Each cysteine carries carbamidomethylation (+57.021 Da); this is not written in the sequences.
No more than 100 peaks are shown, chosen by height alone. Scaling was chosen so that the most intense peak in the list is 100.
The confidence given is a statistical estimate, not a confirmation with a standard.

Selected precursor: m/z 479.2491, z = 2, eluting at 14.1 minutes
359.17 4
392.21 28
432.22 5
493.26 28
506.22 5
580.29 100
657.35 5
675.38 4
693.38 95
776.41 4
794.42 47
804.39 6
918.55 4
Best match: YTISTTSGK
Match confidence: near certain
Next best: none
PTMs: none | Elemental formula: C41H68N10O16 | Precursor mass error: +2.3 ppm | Backbone bonds with an ion: 5 of 8 | Neutral mass: 956.484 Da
Interpreted peaks:
- y4, 392.21
- y5, 493.26
- y6, 580.29
- y7, 693.38
- y8-H2O, 776.41
- y8, 794.42

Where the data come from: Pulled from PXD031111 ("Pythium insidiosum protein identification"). The sample was prepared from Pythium sp. PV So7. The sample: strain: Pi-S; material: cell-free culture filtrate; medium: Sabouraud dextrose broth; time: 7 days; treatment: 25 °C (ambient temperature). The proteins underwent trypsin digestion. The measurements were made on Bruker Daltonics micrOTOF series.